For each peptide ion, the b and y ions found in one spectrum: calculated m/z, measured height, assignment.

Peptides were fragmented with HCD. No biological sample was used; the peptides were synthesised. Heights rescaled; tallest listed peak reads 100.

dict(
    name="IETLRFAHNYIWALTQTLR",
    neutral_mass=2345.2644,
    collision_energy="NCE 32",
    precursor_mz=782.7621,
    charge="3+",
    ions=[(175.119,7,"y1+"),(243.134,5,"b2+"),(389.251,3,"y3+"),(484.769,28,"b8++"),(517.309,5,"y4+"),(541.791,100,"b9++"),(613.367,3,"b5+"),(618.357,17,"y5+"),(623.322,62,"b10++"),(679.864,18,"b11++"),(731.441,23,"y6+"),(760.435,2,"b6+"),(772.904,2,"b12++"),(802.478,46,"y7+"),(808.423,11,"b13++"),(831.472,19,"b7+"),(968.531,13,"b8+"),(988.557,87,"y8+"),(1052.576,6,"y17++"),(1082.574,6,"b9+"),(1101.641,26,"y9+"),(1117.097,5,"y18++"),(1245.637,4,"b10+"),(1264.705,8,"y10+"),(1358.722,3,"b11+"),(1378.748,4,"y11+")]
)

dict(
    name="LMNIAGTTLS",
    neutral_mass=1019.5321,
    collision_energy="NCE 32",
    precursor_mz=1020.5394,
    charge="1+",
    ions=[(219.134,2,"y2+"),(245.132,18,"b2+"),(359.175,100,"b3+"),(472.259,20,"b4+"),(543.296,13,"b5+"),(549.288,4,"y6+"),(600.317,6,"b6+"),(662.372,1,"y7+"),(701.365,5,"b7+"),(802.413,5,"b8+"),(915.497,2,"b9+")]
)

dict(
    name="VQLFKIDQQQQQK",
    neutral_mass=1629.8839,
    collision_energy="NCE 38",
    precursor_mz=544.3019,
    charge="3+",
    ions=[(147.113,33,"y1+"),(228.134,92,"b2+"),(275.171,23,"y2+"),(341.218,7,"b3+"),(403.230,22,"y3+"),(531.289,26,"y4+"),(572.309,35,"y9++"),(645.844,26,"y10++"),(659.347,20,"y5+"),(787.406,34,"y6+"),(902.433,100,"y7+"),(1015.517,94,"y8+"),(1143.612,28,"y9+")]
)

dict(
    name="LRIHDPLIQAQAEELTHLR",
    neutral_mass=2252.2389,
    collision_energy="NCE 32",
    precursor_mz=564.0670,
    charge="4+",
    ions=[(175.119,27,"y1+"),(260.671,13,"b4++"),(288.203,13,"y2+"),(318.185,63,"b5++"),(366.711,47,"b6++"),(423.253,60,"b7++"),(425.262,23,"y3+"),(479.795,23,"b8++"),(526.310,53,"y4+"),(543.825,43,"b9++"),(584.309,30,"y10++"),(635.362,100,"b5+"),(643.372,20,"b11++"),(648.339,27,"y11++"),(704.881,17,"y12++"),(732.415,17,"b6+"),(743.412,13,"b13++"),(768.436,33,"y6+"),(845.499,30,"b7+"),(897.479,23,"y7+"),(958.583,20,"b8+"),(968.516,40,"y8+"),(1096.575,13,"y9+"),(1167.612,13,"y10+")]
)

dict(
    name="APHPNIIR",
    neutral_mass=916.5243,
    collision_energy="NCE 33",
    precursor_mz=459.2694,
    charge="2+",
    ions=[(169.097,5,"b2+"),(175.119,12,"y1+"),(288.203,1,"y2+"),(306.156,12,"b3+"),(306.695,6,"y5++"),(375.224,25,"y6++"),(401.287,1,"y3+"),(423.751,4,"y7++"),(515.330,6,"y4+"),(612.383,100,"y5+"),(630.336,1,"b6+"),(749.442,18,"y6+"),(846.494,2,"y7+")]
)

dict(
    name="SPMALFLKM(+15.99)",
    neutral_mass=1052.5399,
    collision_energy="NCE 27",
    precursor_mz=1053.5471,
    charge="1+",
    ions=[(166.053,5,"y1+"),(294.148,27,"y2+"),(316.133,4,"b3+"),(387.170,33,"b4+"),(407.232,21,"y3+"),(500.254,56,"b5+"),(554.301,35,"y4+"),(647.322,100,"b6+"),(667.385,15,"y5+"),(738.422,10,"y6+"),(760.406,79,"b7+"),(869.462,4,"y7+"),(888.501,29,"b8+")]
)

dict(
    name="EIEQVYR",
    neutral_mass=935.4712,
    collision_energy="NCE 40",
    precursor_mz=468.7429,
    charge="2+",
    ions=[(175.119,100,"y1+"),(243.134,8,"b2+"),(338.182,80,"y2+"),(437.251,52,"y3+"),(565.309,51,"y4+"),(694.352,77,"y5+"),(807.436,4,"y6+")]
)

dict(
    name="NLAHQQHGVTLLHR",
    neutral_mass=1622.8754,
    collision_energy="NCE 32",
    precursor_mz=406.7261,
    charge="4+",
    ions=[(156.593,13,"y2++"),(175.119,100,"y1+"),(213.135,7,"y3++"),(228.134,24,"b2+"),(311.519,7,"y8+++"),(312.178,75,"y2+"),(320.200,13,"y5++"),(398.245,12,"y7++"),(425.262,80,"y3+"),(442.578,14,"y11+++"),(443.718,18,"b8++"),(466.257,9,"y12+++"),(466.775,25,"y8++"),(493.252,6,"b9++"),(538.346,33,"y4+"),(594.833,6,"y10++"),(600.318,10,"b11++"),(639.394,91,"y5+"),(738.462,16,"y6+"),(795.484,42,"y7+"),(932.542,15,"y8+")]
)

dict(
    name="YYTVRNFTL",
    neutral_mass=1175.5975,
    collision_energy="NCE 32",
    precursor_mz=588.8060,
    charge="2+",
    ions=[(132.102,8,"y1+"),(233.150,11,"y2+"),(327.134,12,"b2+"),(399.201,1,"b6++"),(428.182,3,"b3+"),(650.362,8,"y5+"),(683.351,4,"b5+"),(749.430,15,"y6+"),(797.394,7,"b6+"),(850.478,100,"y7+"),(944.462,11,"b7+"),(1013.541,23,"y8+"),(1045.510,5,"b8+")]
)

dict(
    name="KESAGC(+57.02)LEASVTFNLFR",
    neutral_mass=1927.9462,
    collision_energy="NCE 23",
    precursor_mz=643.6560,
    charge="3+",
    ions=[(173.092,1,"b3++"),(175.119,7,"y1+"),(258.145,1,"b2+"),(317.137,3,"b6++"),(322.187,12,"y2+"),(348.695,2,"y5++"),(373.679,3,"b7++"),(399.219,13,"y6++"),(416.214,2,"b4+"),(435.271,7,"y3+"),(438.200,12,"b8++"),(448.753,6,"y7++"),(473.719,9,"b9++"),(492.269,3,"y8++"),(517.235,13,"b10++"),(527.788,3,"y9++"),(549.314,23,"y4+"),(566.769,4,"b11++"),(592.309,1,"y10++"),(617.293,14,"b12++"),(633.266,10,"b6+"),(690.827,1,"b13++"),(696.383,44,"y5+"),(746.350,12,"b7+"),(747.848,3,"b14++"),(797.430,100,"y6+"),(804.390,5,"b15++"),(875.393,16,"b8+"),(896.499,17,"y7+"),(946.430,13,"b9+"),(983.531,19,"y8+"),(1033.462,15,"b10+"),(1054.568,11,"y9+"),(1132.530,7,"b11+"),(1183.611,3,"y10+"),(1233.578,2,"b12+")]
)

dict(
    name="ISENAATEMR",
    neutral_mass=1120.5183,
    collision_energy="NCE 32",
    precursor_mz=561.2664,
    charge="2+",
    ions=[(175.119,10,"y1+"),(201.123,24,"b2+"),(306.159,23,"y2+"),(330.166,2,"b3+"),(396.687,2,"y7++"),(435.202,12,"y3+"),(444.209,3,"b4+"),(504.724,1,"y9++"),(515.246,5,"b5+"),(536.250,47,"y4+"),(607.287,75,"y5+"),(678.324,47,"y6+"),(792.367,72,"y7+"),(921.409,59,"y8+"),(1008.441,100,"y9+")]
)